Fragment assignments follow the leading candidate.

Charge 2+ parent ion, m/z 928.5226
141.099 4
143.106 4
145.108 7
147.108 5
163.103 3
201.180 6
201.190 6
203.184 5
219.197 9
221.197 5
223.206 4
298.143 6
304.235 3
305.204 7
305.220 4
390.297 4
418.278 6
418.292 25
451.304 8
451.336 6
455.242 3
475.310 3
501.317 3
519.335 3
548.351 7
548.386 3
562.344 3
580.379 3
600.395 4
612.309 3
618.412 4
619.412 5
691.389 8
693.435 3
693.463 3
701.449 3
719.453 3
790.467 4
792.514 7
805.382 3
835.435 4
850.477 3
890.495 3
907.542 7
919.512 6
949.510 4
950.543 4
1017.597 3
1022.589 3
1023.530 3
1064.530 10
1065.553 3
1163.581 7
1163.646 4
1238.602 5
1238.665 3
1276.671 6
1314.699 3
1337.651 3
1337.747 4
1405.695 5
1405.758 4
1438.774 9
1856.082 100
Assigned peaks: 693.435 y3 +IEK(itraq8) | 792.514 y4 +V | 907.542 y5 +D | 1238.665 y8 +TDD | 1438.774 y10 +TV | 418.292 b1 +(itraq8)-L | 519.335 b2 +T | 618.412 b3 +V | 719.453 b4 +T | 949.510 b6 +DD | 1064.530 b7 +D | 1163.581 b8 +V | 1276.671 b9 +I | 1405.758 b10 +E | 562.344 y2-H2O | 890.495 y5-NH3 | 600.395 b3-H2O | 701.449 b4-H2O | 390.297 a1 | 919.512 p-H2O²⁺
Best match: (itraq8)-LTVTDDDVIEK(itraq8)
Match confidence: 0.99
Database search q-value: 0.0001
Protein: E1 ubiquitin-activating enzyme (Ahy_A07g032472, A0A445C6Y4)
Position in protein: 630-640
Species: Arachis hypogaea
Neutral mass: 1855.031 Da
Stretches of unproven order: none

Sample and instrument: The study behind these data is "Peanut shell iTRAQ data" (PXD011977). Sample source (organism): Arachis hypogaea. Experimental condition: run type: fraction series; material: shell; extract: high-pH reversed-phase peptide fraction; itraq channels: mixed treatment conditions. Enzyme used for proteolysis: trypsin. Instrument: TripleTOF 5600.